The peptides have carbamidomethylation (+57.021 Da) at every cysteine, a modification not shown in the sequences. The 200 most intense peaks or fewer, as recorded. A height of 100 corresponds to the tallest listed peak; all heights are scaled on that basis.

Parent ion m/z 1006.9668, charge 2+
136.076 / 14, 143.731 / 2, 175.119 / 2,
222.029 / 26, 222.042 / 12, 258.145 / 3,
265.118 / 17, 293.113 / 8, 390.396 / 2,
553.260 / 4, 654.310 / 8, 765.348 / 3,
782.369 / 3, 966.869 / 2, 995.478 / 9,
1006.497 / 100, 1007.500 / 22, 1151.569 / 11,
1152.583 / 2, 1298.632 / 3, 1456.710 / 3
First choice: EYYTGTFGVNVQTYDQK (confidence 0.99)
Modified residues: none; Precursor mass error: +1.3 ppm; Matched intensity: 33%; Bond coverage: 8 of 16; Source protein: Thymus-specific serine protease (KK1_041922, A0A151R335); Species: Cajanus cajan; Measured neutral mass: 2011.919 Da
Fragment matches:
136.076 → imm. Y
258.145 → y2-NH3
265.118 → a2
293.113 → b2
553.260 → y4
654.310 → y5
765.348 → y6-NH3
782.369 → y6
995.478 → y8
1151.569 → y10
1298.632 → y11
1456.710 → y13

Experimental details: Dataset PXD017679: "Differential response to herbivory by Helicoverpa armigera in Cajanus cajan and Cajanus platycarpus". The material is from Cajanus cajan. Leaf proteomes of pod borer susceptible Cajanus cajan and resistant wild relative Cajanus platycarpus are compared after Helicoverpa armigera herbivory. The design likely includes control and herbivore-fed leaves at time points such as 96 h. Recorded for this sample: material: leaf. Proteolysis was carried out with trypsin. What were the spectra measured on? Q Exactive HF.